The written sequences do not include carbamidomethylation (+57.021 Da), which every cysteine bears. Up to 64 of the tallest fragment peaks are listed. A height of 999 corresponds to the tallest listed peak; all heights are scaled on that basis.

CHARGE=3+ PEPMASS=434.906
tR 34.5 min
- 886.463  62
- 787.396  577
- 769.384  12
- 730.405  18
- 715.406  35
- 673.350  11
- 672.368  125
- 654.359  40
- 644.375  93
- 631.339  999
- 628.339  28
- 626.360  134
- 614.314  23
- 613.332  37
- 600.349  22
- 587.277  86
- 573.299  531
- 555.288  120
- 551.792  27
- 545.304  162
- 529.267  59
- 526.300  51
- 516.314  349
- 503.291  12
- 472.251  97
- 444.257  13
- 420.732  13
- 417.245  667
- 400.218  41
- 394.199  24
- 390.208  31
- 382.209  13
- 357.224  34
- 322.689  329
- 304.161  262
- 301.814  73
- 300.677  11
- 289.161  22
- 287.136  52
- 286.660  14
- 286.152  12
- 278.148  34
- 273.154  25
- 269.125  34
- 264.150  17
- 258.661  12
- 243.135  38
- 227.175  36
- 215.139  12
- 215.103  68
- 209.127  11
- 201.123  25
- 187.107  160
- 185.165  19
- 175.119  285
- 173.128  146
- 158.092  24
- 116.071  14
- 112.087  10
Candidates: {"SLRDTVDVIER": "near certain"}
Chemical formula: C54H95N17O20; Calculated mass: 1301.6939 Da; Intensity explained: 83%; Cleavages seen: 9 of 10; Protein: Glycogen [starch] synthase (SMACR_06646, A0A8S8ZZL8); Location: 374-384; Protein's organism: Sordaria macrospora; Precursor neutral mass: 1301.696 Da
Ions assigned:
175.119	y1
304.161	y2
417.245	y3
209.127	y3++
516.314	y4
258.661	y4++
631.339	y5
730.405	y6
551.792	y9++
201.123	b2
357.224	b3
472.251	b4
573.299	b5
672.368	b6
787.396	b7
394.199	b7++
886.463	b8
158.092	y1-NH3
286.152	y2-H2O
287.136	y2-NH3
400.218	y3-NH3
613.332	y5-H2O
614.314	y5-NH3
555.288	b5-H2O
278.148	b5-H2O++
654.359	b6-H2O
769.384	b7-H2O
173.128	a2
444.257	a4
545.304	a5
644.375	a6
187.107	int(VD-CO)
215.103	int(VD)
215.139	int(IE-CO)
243.135	int(IE)
112.087	R-NH3 immonium

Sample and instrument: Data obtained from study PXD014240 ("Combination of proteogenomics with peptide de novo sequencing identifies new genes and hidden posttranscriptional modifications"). The sample analysed here came from Sordaria macrospora. Protein cleavage by trypsin.